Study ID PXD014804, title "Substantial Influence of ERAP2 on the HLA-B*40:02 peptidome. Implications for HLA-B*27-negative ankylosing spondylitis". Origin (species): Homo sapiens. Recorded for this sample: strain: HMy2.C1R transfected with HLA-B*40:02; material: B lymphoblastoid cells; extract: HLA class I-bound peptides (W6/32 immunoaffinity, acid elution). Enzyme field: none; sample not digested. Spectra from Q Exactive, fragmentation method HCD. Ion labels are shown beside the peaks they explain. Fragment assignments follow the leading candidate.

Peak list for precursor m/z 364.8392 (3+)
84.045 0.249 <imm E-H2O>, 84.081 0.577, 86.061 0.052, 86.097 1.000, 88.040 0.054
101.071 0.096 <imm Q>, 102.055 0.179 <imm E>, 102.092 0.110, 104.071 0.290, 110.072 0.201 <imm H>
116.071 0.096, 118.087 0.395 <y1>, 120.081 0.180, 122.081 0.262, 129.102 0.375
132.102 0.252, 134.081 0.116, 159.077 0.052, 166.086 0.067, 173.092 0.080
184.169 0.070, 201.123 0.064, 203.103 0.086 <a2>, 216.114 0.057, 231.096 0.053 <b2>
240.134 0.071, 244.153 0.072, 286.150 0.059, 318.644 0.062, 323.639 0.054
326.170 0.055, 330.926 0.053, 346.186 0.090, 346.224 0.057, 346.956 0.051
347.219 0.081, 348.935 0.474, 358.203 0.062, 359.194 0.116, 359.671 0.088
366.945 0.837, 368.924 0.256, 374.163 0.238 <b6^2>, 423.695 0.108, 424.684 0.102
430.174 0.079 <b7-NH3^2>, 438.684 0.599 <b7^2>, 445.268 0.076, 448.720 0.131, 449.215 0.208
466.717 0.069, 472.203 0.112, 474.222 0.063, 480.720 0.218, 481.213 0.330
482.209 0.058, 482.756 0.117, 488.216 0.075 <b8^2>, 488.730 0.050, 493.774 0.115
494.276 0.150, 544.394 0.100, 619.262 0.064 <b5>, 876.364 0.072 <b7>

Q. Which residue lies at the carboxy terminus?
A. Valine, V.

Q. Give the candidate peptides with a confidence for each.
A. TEHNHQEVV
Probability correct: 0.98

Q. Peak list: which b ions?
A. b2, b5, b6, b7 and b8.